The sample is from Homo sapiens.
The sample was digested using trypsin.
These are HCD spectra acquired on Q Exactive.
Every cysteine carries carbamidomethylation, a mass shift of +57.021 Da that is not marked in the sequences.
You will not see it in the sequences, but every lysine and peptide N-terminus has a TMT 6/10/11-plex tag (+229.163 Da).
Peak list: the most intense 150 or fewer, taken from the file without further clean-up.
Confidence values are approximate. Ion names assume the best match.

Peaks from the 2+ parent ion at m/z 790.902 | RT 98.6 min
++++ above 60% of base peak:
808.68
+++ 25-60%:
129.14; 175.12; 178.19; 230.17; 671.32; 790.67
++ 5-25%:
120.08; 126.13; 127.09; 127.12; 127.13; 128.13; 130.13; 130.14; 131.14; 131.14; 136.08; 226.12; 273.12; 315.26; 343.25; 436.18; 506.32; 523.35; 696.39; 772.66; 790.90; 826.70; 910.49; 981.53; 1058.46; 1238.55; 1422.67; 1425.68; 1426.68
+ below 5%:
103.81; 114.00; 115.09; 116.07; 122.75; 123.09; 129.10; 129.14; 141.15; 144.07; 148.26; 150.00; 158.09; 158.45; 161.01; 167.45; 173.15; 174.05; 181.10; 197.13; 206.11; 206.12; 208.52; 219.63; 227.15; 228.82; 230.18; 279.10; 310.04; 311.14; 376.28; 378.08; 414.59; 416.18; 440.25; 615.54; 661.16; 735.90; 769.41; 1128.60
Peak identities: y1 +R at 175.12; y5 at 671.32; y9 at 1238.55; b1 +L at 343.25; b2 +Y at 506.32; b3 +W[Trp->Kynurenin] at 696.39; b5 +VD at 910.49; b6 +A at 981.53; b7 +F at 1128.60; y1-NH3 at 158.09; y2-NH3 at 273.12; y3-NH3 at 436.18; y8-NH3 at 1058.46; a1 at 315.26; p++ at 790.90; immonium F at 120.08; immonium Y at 136.08; whole tag at 230.17; reporter at 126.13; reporter at 127.12; reporter at 127.13; reporter at 128.13; reporter at 129.14; reporter at 129.14; reporter at 130.13; reporter at 130.14; reporter at 131.14; reporter at 131.14
Top hit: LYW[Trp->Kynurenin]VDAFYDR
Probability: 0.90
Other candidates: -
Mods: oxidation to kynurenine on W3; Elemental formula: C73[13C]4H106N15[15N]O20; Monoisotopic mass: 1579.7874 Da; Bond coverage: 7 of 9; Precursor neutral mass: 1579.789 Da